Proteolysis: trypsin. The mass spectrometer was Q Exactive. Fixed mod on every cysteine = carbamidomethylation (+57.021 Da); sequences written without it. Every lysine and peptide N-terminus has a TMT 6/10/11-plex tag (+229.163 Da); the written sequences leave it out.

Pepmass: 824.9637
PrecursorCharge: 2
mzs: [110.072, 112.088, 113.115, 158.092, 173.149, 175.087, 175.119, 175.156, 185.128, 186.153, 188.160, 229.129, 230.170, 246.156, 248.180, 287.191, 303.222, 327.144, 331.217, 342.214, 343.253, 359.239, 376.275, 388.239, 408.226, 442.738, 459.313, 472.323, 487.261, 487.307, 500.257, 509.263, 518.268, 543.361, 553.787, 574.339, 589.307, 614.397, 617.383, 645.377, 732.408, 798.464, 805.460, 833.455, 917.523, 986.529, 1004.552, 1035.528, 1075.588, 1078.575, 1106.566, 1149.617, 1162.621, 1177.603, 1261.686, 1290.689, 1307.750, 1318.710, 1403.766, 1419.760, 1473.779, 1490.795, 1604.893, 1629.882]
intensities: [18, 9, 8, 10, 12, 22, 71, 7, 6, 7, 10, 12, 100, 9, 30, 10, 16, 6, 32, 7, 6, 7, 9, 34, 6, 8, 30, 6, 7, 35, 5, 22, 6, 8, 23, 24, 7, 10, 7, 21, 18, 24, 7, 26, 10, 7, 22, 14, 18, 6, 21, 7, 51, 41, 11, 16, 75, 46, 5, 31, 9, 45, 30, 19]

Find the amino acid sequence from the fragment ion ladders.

Neutral precursor mass: 1647.913 Da, from m/z 824.9637 at charge 2+.

We read the y series from the C-terminus, starting from water plus a proton (19.018):
y1 175.119: +156.101 = R
y2 246.156: +71.037 = A
y3 359.239: +113.083 = L/I
y4 472.323: +113.084 = L/I
y5 543.361: +71.038 = A
y6 614.397: +71.036 = A
y8 917.523: +303.126 = possibly M(+15.99) + R
y9 1004.552: +87.029 = S
y10 1075.588: +71.036 = A
y11 1162.621: +87.033 = S
y12 1261.686: +99.065 = V
y13 1318.710: +57.024 = G
Subtracting the last y ion from MH+: 330.21 = T with the terminal +229.16

We read the b series from the N-terminus, starting from a proton (1.007):
b1 331.217: +330.210 = T with the terminal +229.16
b2 388.239: +57.022 = G
b3 487.307: +99.068 = V
b4 574.339: +87.032 = S
b5 645.377: +71.038 = A
b6 732.408: +87.031 = S
b7 833.455: +101.047 = T
b ion 1035.528: +202.073 = possibly A + M, or D + S
b ion 1106.566: +71.038 = A
b ion 1177.603: +71.037 = A
b ion 1290.689: +113.086 = L/I
b ion 1403.766: +113.077 = L/I
From: last b ion; to: whole peptide (MH+ - H2O); difference: 227.14 = possibly A + R, or L/I + N, or Q + V

Together the steps give TGVSAST[gap 202.073]AALLAR, with each open stretch written as its mass. Read L as L or I.

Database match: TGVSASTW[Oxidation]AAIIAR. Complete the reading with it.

Gap 202.073 -> W[Oxidation] (202.074)
Whole peptide: calculated 1647.915 Da, measured 1647.913.

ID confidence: strong
Assignments: Imm-R-NH3 112.088 | y1-NH3 158.092 | y1 175.119 | internal AI 185.128 | y2-NH3 229.129 | whole tag 230.170 | y2 246.156 | a1 303.222 | b1 331.217 | y3-NH3 342.214 | y3 359.239 | b2 388.239 | a3 459.313 | y4 472.323 | b3 487.307 | y5 543.361 | b4 574.339 | y6 614.397 | a5 617.383 | b5 645.377 | b6 732.408 | a7 805.460 | b7 833.455 | y8 917.523 | y9 1004.552 | b8 1035.528 | y10 1075.588 | a9 1078.575 | b9 1106.566 | y11 1162.621 | b10 1177.603 | y12 1261.686 | b11 1290.689 | y13 1318.710 | b12 1403.766